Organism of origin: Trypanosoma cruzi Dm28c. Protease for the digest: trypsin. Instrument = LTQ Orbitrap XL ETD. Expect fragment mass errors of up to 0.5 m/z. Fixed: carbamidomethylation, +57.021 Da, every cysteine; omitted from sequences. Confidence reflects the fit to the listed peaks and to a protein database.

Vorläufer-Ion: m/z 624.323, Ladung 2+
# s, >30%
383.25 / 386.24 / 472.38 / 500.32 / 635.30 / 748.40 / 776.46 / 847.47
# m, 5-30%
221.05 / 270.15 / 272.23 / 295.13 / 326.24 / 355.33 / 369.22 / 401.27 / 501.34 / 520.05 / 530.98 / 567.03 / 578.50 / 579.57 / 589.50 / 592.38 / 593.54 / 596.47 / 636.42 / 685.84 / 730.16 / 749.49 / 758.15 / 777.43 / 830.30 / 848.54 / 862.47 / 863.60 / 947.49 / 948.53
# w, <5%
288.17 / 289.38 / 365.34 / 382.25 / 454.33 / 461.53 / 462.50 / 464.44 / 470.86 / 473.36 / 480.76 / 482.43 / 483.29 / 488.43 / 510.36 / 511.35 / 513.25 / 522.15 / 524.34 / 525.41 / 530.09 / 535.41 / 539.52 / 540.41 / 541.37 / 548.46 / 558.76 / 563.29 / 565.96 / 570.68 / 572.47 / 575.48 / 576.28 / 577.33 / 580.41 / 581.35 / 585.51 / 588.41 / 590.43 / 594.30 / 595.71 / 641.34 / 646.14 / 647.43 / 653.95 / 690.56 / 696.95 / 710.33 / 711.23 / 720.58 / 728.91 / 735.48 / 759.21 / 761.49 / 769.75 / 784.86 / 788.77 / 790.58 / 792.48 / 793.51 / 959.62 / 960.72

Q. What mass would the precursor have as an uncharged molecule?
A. 1246.631 Da, from (m/z − 1.00728) × 2.

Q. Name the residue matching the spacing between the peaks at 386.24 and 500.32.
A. The residue matching the gap of 114.08 is asparagine (N), residue mass 114.04.

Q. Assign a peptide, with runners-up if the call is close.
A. [Acetyl]-SASLAYINPGGR
Conf.: confident, 99%

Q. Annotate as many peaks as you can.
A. b3-H2O 270.15, b3 288.17, y4-NH3 369.22, b4-H2O 383.25, y4 386.24, b4 401.27, b5-H2O 454.33, b5 472.38, b5 iso1 473.36, y5-NH3 483.29, y5 500.32, y5 iso1 501.34, b6 635.30, b6 iso1 636.42, b7 748.40, b7 iso1 749.49, y7 776.46, y7 iso1 777.43, y8 847.47, y8 iso1 848.54, b8 862.47, b8 iso1 863.60

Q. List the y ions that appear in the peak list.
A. y4, y5, y7 and y8.

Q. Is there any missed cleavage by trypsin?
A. Count: 0.

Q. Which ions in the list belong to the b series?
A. b3, b4, b5, b6, b7 and b8.